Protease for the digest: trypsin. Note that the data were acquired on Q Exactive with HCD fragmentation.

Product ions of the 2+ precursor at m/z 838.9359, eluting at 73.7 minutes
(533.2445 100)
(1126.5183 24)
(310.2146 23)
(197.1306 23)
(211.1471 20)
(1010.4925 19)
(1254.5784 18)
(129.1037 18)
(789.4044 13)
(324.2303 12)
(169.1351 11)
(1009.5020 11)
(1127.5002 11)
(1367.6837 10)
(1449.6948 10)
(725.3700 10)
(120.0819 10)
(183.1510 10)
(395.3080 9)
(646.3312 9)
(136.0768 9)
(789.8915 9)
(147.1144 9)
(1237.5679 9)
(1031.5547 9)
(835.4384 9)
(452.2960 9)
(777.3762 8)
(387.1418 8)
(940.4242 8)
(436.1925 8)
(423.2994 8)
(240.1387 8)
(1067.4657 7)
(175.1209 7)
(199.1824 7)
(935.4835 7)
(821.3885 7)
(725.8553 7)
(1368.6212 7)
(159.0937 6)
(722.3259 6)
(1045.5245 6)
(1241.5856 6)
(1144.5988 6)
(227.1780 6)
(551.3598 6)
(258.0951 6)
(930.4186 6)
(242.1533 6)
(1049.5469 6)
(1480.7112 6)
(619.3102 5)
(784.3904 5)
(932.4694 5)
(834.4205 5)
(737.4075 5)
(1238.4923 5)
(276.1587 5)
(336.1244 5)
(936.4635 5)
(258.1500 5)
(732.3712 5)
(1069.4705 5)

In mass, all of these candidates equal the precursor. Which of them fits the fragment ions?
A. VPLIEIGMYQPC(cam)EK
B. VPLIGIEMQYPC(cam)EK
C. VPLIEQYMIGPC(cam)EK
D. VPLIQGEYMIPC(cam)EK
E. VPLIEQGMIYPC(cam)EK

VPLIQGEYMIPC(cam)EK, listed as D.

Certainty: 0.99
Fragment assignments: 147.1144 y1 | 276.1587 y2 | 436.1925 y3 | 533.2445 y4 | 646.3312 y5 | 777.3762 y6 | 940.4242 y7 | 1069.4705 y8 | 1126.5183 y9 | 1254.5784 y10 | 1480.7112 y12 | 789.4044 y13²⁺ | 197.1306 b2 | 310.2146 b3 | 423.2994 b4 | 551.3598 b5 | 737.4075 b7 | 1144.5988 b10 | 129.1037 y1-H2O | 258.1500 y2-H2O | 169.1351 a2 | 395.3080 a4 | 183.1510 internal PL-CO | 199.1824 internal LI-CO | 211.1471 internal PL | 227.1780 internal LI | 242.1533 internal IQ | 258.0951 internal PC(cam) | 324.2303 internal PLI | 136.0768 immonium Y